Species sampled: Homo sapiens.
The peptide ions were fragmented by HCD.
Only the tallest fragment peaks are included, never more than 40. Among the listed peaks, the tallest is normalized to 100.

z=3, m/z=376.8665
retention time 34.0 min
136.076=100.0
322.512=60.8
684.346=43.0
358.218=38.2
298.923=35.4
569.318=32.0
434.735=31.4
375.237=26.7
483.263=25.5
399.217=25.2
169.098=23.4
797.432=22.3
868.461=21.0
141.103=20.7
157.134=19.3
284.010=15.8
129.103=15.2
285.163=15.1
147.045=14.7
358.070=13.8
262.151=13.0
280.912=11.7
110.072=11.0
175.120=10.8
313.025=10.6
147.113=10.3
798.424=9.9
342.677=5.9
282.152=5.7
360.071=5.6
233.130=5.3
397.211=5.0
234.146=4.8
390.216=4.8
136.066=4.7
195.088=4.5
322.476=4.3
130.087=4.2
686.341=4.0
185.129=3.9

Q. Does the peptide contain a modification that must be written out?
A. No, none to report.

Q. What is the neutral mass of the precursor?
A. With 1.00728 as the proton mass, (m/z − 1.00728) × 3 = 1127.578 Da.

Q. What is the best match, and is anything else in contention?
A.
  YPALDGHLSR 0.99

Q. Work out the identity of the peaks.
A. 175.12 y1+; 262.15 y2+; 375.24 y3+; 569.32 y5+; 285.16 y5++; 684.35 y6+; 342.68 y6++; 797.43 y7+; 399.22 y7++; 868.46 y8+; 434.74 y8++; 483.26 y9++; 322.51 y9+++; 390.22 y7-H2O++; 233.13 a2+; 141.10 internal PA-CO; 157.13 internal AL-CO; 169.10 internal PA; 185.13 internal AL; 195.09 internal GH; 397.21 internal PALD; 110.07 immonium H; 136.08 immonium Y